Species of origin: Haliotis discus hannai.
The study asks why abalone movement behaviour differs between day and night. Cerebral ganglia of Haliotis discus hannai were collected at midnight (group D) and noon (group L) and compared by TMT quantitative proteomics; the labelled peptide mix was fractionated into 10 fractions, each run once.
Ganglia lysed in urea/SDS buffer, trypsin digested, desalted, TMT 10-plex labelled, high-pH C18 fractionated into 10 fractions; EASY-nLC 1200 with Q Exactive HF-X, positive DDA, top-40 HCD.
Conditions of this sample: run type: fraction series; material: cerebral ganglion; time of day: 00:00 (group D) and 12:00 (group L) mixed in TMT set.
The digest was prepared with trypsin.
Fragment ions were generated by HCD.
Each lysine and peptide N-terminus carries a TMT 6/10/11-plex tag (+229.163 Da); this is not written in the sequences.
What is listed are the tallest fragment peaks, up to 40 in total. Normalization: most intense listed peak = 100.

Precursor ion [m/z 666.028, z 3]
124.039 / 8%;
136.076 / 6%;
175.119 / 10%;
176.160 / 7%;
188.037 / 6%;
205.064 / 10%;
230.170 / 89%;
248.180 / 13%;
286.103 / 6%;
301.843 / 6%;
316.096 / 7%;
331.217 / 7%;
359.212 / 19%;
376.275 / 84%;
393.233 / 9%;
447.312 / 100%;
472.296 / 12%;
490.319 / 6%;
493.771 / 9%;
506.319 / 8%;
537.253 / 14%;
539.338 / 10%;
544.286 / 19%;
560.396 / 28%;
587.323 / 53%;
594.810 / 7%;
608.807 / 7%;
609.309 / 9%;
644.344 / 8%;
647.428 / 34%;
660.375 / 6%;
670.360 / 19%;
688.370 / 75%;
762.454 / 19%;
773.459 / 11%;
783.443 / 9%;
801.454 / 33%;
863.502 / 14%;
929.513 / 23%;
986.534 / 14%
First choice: EIDTLQGM[Oxidation]TDSLAK [very strong]
Molecular formula: C79[13C]8H148N18[15N]2O30S | Calculated monoisotopic mass: 1995.0600 Da | Bond coverage: 13 of 13 | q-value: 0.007 | Peptide ends: one end was not made by the enzyme | Residues whose order the peaks leave open: none
Peak labels:
124.039 / 8% "?";
136.076 / 6% "?";
175.119 / 10% "?";
176.160 / 7% "?";
188.037 / 6% "?";
205.064 / 10% "int. GM[Oxidation]";
230.170 / 89% "intact tag";
248.180 / 13% "?";
286.103 / 6% "?";
301.843 / 6% "?";
316.096 / 7% "?";
331.217 / 7% "a1";
359.212 / 19% "b1";
376.275 / 84% "y1";
393.233 / 9% "?";
447.312 / 100% "y2";
472.296 / 12% "b2";
490.319 / 6% "?";
493.771 / 9% "?";
506.319 / 8% "?";
537.253 / 14% "?";
539.338 / 10% "?";
544.286 / 19% "?";
560.396 / 28% "y3";
587.323 / 53% "b3";
594.810 / 7% "?";
608.807 / 7% "?";
609.309 / 9% "?";
644.344 / 8% "?";
647.428 / 34% "y4";
660.375 / 6% "a4";
670.360 / 19% "b4-H2O";
688.370 / 75% "b4";
762.454 / 19% "y5";
773.459 / 11% "a5";
783.443 / 9% "b5-H2O";
801.454 / 33% "b5";
863.502 / 14% "y6";
929.513 / 23% "b6";
986.534 / 14% "b7"